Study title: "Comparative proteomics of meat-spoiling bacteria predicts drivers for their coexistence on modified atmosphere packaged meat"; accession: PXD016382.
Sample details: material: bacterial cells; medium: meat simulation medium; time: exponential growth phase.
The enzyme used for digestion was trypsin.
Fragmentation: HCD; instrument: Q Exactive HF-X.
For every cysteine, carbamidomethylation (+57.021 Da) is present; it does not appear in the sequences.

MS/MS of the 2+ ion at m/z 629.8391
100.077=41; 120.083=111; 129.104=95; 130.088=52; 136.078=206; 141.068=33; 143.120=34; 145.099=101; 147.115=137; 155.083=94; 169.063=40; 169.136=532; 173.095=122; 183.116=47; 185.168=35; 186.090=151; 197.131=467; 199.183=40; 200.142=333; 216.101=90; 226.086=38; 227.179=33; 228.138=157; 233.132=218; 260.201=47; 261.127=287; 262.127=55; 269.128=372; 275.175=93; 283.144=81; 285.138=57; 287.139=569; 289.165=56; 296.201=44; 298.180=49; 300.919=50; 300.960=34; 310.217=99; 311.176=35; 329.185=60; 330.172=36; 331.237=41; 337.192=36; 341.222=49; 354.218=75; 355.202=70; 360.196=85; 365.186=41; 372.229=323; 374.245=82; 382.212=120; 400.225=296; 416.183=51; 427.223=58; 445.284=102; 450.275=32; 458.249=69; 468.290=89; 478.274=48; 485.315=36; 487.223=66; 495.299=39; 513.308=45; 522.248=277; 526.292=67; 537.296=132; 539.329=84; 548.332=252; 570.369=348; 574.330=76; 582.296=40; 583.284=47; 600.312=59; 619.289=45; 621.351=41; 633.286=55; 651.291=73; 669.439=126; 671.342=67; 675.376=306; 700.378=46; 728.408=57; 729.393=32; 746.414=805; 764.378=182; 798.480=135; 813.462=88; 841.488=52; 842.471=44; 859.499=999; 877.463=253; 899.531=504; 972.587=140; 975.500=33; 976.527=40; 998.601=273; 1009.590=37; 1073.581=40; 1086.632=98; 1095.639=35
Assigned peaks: 147.115 = y1; 522.248 = y4; 651.291 = y5; 764.378 = y6; 877.463 = y7; 976.527 = y8; 1073.581 = y9; 537.296 = y9++; 186.090 = b2; 283.144 = b3; 382.212 = b4; 495.299 = b5; 129.104 = y1-H2O; 130.088 = y1-NH3; 261.127 = y2-NH3; 458.249 = y4-CH4SO; 633.286 = y5-H2O; 700.378 = y6-CH4SO; 813.462 = y7-CH4SO; 1009.590 = y9-CH4SO; 169.063 = b2-NH3; 365.186 = b4-NH3; 478.274 = b5-NH3; 354.218 = a4
ID: ANPVILEPM[Oxidation]MK, probability 0.50 or ANPVILEPMM[Oxidation]K, probability 0.50
The fragments leave the site open.
Likely co-fragmented peptide: ATNILATENALK, charge 2, m/z 629.86; its peaks: 173.095 = b2; 260.201 = y2; 287.139 = b3; 331.237 = y3; 400.225 = b4; 445.284 = y4; 513.308 = b5; 574.330 = y5; 675.376 = y6; 746.414 = y7; 859.499 = y8; 972.587 = y9; 1086.632 = y10